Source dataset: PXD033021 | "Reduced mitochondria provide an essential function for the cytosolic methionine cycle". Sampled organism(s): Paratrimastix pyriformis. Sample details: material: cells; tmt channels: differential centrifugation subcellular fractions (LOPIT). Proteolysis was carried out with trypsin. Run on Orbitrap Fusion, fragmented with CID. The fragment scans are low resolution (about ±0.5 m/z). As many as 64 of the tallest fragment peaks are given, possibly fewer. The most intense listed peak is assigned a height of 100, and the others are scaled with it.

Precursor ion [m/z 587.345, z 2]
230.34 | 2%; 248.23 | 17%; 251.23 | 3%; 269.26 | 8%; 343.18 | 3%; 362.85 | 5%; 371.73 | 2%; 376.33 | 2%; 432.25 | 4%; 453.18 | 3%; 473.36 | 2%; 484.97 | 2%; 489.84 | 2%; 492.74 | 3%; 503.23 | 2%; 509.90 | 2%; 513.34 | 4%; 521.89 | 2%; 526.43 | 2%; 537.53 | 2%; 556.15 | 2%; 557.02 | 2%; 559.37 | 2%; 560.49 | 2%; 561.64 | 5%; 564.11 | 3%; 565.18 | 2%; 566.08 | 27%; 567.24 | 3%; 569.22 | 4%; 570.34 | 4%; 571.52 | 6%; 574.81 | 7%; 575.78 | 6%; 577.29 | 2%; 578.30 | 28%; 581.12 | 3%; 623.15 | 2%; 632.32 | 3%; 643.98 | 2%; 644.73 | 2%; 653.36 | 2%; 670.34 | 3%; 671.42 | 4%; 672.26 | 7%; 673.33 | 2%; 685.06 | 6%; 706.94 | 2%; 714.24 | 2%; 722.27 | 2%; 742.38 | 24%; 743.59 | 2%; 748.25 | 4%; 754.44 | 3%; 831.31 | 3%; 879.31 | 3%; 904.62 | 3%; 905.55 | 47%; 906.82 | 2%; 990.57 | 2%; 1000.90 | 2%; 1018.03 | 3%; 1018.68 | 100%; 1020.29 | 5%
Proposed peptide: [TMT6plex]-LGLGTAYIH [secure, 99%]
Mods: a TMT 6/10/11-plex tag on the N-terminus
Elemental formula: C52[13C]4H89N12[15N]O14
Intensity explained: 56%
Bond coverage: 7 of 8
Taxon: Paratrimastix pyriformis
Measured neutral mass: 1172.675 Da
Termini: one end was not made by the enzyme
Fragment matches:
  269.26 y2
  432.25 y3
  343.18 b1
  513.34 b3
  570.34 b4
  671.42 b5
  742.38 b6
  905.55 b7
  1018.68 b8
  251.23 y2-H2O
  653.36 b5-H2O
  990.57 a8
  578.30 parent-H2O++